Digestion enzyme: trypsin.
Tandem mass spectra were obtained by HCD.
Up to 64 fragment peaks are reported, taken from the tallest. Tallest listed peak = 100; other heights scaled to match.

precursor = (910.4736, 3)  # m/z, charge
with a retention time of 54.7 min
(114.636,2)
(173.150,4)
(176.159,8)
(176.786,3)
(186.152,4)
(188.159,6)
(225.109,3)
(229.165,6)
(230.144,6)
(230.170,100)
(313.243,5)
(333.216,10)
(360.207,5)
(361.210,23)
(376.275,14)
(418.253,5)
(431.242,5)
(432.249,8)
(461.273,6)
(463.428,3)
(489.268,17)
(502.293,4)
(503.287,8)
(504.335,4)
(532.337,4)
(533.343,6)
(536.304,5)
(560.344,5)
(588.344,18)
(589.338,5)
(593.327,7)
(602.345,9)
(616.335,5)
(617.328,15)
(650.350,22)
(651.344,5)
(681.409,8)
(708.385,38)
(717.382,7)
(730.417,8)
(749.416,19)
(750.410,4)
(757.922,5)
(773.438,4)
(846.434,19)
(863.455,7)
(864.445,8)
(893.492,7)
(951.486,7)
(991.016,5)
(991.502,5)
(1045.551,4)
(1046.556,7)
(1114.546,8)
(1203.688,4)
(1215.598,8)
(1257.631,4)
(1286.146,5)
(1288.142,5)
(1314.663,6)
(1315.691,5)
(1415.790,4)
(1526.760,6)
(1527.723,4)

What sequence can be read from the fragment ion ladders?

The precursor, m/z 910.4736 with charge state 3+, has neutral mass 2728.399 Da.

The y ladder begins at 19.018 (water plus a proton) and is read from the C-terminus:
y1 376.275: +357.257 = K(+229.16)
y2 536.304: +160.029 = C(+57.02)
y3 593.327: +57.023 = G
y4 650.350: +57.023 = G
y5 749.416: +99.066 = V
y6 864.445: +115.029 = D
y7 951.486: +87.041 = S
y8 1114.546: +163.060 = Y
y9 1215.598: +101.052 = T
y10 1314.663: +99.065 = V
y12 1526.760: +212.097 = maybe D + P; order not shown
Intact peptide (MH+) less the final y ion: 1202.65 = a gap of unknown composition

We read the b series from the N-terminus, starting from a proton (1.007):
b1 361.210: +360.203 = M with the terminal +229.16
b2 489.268: +128.058 = Q
b3 588.344: +99.076 = V
b4 717.382: +129.038 = E
b5 846.434: +129.052 = E
b6 1203.688: +357.254 = K(+229.16)

Partial sequence: [+229.1629]-MQVEEK[+229.1629][212.097]VTYSDVGGC[+57.0215]K[+229.1629].

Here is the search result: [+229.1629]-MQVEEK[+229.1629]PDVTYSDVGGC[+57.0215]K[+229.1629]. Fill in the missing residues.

The gap of 212.097 is PD, calculated 212.080.
Peptide mass: 2728.402 Da (calculated).

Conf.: 99%
What each peak is: whole tag = 230.17, a1+ = 333.22, b1+ = 361.21, y1+ = 376.28, a2+ = 461.27, b2+ = 489.27, y2+ = 536.30, a3+ = 560.34, b3+ = 588.34, y3+ = 593.33, b6++ = 602.35, y4+ = 650.35, b8++ = 708.39, b4+ = 717.38, y5+ = 749.42, b9++ = 757.92, b5+ = 846.43, y6+ = 864.45, y7+ = 951.49, b13++ = 991.02, y8+ = 1114.55, b6+ = 1203.69, y9+ = 1215.60, y10+ = 1314.66, y12+ = 1526.76